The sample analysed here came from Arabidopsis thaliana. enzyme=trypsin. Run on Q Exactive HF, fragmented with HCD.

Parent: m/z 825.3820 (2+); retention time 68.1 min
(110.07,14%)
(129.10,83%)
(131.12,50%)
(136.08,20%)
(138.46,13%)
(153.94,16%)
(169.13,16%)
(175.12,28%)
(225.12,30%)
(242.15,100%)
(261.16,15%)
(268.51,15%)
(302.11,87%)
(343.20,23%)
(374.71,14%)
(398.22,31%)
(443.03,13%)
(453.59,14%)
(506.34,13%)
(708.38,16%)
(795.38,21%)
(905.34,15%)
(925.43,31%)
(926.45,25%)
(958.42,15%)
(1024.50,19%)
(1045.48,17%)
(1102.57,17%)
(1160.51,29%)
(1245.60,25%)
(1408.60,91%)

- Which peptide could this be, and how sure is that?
  LQTFDSYSYFHNK - very high

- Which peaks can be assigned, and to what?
  110.07: H immonium
129.10: y1-H2O
136.08: Y immonium
225.12: b2-NH3
242.15: b2
261.16: y2
343.20: b3
398.22: y3
795.38: y6
958.42: y7
1045.48: y8
1160.51: y9
1408.60: y11

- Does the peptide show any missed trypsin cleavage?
  No, none.

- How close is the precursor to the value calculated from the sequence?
  The expected m/z is 825.3834, making the error -1.7 ppm.

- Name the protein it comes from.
  Polygalacturonase inhibitor 1 (PGIP1, Q9M5J9), residues 307 to 319 (shared; other genes: 4).